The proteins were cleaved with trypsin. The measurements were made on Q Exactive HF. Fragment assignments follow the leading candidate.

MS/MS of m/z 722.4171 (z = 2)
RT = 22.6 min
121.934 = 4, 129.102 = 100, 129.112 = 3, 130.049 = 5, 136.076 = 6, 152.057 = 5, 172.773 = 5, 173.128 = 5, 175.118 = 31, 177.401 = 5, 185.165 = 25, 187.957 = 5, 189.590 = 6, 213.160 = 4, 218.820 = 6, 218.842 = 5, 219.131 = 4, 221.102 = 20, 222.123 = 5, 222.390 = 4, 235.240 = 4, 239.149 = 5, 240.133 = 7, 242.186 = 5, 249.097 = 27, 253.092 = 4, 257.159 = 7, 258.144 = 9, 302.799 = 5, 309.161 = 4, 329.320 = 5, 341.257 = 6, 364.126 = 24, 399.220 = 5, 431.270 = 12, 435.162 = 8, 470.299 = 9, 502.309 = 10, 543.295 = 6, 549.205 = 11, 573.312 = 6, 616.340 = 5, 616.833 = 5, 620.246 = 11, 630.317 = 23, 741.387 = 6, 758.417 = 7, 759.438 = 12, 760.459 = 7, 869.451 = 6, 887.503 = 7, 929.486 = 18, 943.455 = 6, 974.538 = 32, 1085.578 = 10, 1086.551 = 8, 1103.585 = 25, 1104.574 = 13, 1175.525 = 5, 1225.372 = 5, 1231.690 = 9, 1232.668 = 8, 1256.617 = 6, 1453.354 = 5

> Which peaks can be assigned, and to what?
y9 974.538, y1 175.118, y10 1103.585, a2 185.165, y4 431.270, y7 759.438, y10-H2O 1085.578, y5 502.309, b4 470.299, y11 1231.690, y10-NH3 1086.551, y8 887.503, int. AGK 257.159, y10-H2O^2 543.295, b3 341.257, y11^2 616.340, b2 213.160, imm(R) 129.112

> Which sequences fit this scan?
VLKESQEKAAGKR 0.99

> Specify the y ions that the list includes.
y1, y4, y5, y7, y8, y9, y10 and y11.